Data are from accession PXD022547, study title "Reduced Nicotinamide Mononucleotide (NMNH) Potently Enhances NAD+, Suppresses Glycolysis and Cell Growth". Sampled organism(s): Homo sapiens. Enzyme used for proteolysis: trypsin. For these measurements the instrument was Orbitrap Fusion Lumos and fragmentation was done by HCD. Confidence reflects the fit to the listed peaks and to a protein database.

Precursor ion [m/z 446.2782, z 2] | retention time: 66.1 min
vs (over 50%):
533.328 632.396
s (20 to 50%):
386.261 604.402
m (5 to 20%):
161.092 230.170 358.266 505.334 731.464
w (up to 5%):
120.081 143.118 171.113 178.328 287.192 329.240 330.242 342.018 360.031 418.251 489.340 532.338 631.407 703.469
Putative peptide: (+229.16)-GVFVVAA
ID confidence: 95%
Modified residues: a TMT 6/10/11-plex tag on the N-terminus | Molecular formula: C40[13C]4H71N8[15N]O10 | Calculated monoisotopic mass: 890.5428 Da | Precursor mass error: -1.1 ppm | Bonds covered: 5 of 6 | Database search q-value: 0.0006 | Protein: 3-ketoacyl-CoA thiolase, mitochondrial (ACAA2, P42765) | Species: Homo sapiens | Neutral mass: 890.542 Da | Termini: one end was not made by the enzyme
Annotation: 161.092 -> y2 +AA; 287.192 -> b1 +(+229.16)-G; 386.261 -> b2 +V; 533.328 -> b3 +F; 632.396 -> b4 +V; 731.464 -> b5 +V; 358.266 -> a2; 505.334 -> a3; 604.402 -> a4; 703.469 -> a5; 143.118 -> int VA-28; 171.113 -> int VA; 120.081 -> immonium F; 230.170 -> tag ion